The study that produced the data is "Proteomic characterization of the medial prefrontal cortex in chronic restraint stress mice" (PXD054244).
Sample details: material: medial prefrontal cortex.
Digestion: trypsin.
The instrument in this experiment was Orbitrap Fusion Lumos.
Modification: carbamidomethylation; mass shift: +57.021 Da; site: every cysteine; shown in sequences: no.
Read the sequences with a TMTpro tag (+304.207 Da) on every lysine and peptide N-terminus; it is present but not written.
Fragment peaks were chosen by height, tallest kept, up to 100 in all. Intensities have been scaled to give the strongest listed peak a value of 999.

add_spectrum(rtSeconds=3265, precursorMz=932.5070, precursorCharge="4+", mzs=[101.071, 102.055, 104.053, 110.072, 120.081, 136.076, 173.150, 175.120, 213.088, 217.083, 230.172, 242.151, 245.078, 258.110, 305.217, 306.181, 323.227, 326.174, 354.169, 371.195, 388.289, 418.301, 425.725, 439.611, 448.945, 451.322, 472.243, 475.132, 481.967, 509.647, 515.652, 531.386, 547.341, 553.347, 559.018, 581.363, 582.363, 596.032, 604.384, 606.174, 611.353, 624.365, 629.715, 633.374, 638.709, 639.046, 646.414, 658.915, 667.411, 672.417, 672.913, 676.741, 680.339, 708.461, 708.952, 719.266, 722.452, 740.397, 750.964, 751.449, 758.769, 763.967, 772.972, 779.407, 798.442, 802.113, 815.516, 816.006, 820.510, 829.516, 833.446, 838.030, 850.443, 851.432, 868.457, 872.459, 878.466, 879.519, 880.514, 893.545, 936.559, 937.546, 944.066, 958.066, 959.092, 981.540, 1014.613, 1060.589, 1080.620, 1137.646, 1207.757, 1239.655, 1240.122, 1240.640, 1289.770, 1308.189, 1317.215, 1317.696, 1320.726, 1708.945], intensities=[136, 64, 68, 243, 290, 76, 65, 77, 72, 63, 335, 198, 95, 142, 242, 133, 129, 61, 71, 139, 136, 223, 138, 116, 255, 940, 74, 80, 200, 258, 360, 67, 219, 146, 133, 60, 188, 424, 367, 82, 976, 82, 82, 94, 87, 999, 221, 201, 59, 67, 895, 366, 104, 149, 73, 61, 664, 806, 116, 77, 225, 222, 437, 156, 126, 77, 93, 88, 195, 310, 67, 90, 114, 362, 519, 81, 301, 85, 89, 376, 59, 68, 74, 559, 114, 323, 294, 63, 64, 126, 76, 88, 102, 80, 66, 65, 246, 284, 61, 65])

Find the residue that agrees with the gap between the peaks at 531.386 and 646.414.
The interval measures 115.028 and matches aspartate (D), residue mass 115.027.

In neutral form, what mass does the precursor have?
Multiplying (m/z − 1.00728) by 4 gives a neutral mass of 3725.999 Da.

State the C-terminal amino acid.
K, that is, lysine.

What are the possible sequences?
LLDKEHVTLQELMDEDDILQECK [high, 99%]

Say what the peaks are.
101.07 = immonium Q; 102.06 = immonium E; 104.05 = immonium M; 110.07 = immonium H; 217.08 = DE-CO internal; 242.15 = LQ internal; 245.08 = DE internal; 258.11 = QE internal; 305.22 = cleaved tag; 306.18 = y2++; 371.20 = LQE internal; 418.30 = b1; 425.73 = y4-H2O++; 448.95 = b6+++; 451.32 = y1; 472.24 = TLQE internal; 475.13 = DEDD internal; 481.97 = b7+++; 515.65 = b8+++; 531.39 = b2; 553.35 = b9+++; 596.03 = b10+++; 604.38 = b5++; 611.35 = y2; 639.05 = b11+++; 646.41 = b3; 672.91 = b6++; 676.74 = b12+++; 722.45 = b7++; 740.40 = y3; 758.77 = b14+++; 763.97 = b8-H2O++; 772.97 = b8++; 820.51 = b9-H2O++; 829.52 = b9++; 850.44 = y4-H2O; 851.43 = y4-NH3; 868.46 = y4; 878.47 = b17+++; 893.55 = b10++; 958.07 = b11++; 981.54 = y5; 1014.61 = b12++; 1137.65 = b14++; 1207.76 = b5; 1308.19 = b17-H2O++